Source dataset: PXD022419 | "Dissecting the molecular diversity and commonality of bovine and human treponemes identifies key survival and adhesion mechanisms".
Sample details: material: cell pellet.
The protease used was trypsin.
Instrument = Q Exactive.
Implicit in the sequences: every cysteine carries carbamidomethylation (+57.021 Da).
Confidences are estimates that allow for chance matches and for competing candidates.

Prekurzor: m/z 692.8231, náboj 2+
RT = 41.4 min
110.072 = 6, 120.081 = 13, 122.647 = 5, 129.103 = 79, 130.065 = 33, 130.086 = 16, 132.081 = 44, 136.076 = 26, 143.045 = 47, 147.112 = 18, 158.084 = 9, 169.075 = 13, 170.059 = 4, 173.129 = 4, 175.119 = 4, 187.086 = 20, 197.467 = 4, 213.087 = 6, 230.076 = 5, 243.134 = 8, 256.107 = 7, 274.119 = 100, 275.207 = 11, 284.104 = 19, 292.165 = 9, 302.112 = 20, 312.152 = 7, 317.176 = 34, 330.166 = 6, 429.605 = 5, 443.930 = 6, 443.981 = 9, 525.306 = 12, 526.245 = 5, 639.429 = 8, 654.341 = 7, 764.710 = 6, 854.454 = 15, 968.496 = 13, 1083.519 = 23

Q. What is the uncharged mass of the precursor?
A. (m/z − 1.00728) × 2 = 1383.632 Da.

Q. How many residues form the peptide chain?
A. 11 amino acid residues.

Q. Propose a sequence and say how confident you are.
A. DWDNSLESYKK (almost certain)

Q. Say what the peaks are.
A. y1 +K 147.112, y2 +K 275.207, y4 +SY 525.306, y5 +E 654.341, y7 +SL 854.454, y8 +N 968.496, y9 +D 1083.519, b2 +DW 302.112, y1-H2O 129.103, y1-NH3 130.086, b2-H2O 284.104, a2 274.119, int. DN 230.076, int. LE 243.134, int. YK 292.165, int. SLE-H2O 312.152, int. SLE 330.166, imm(Y) 136.076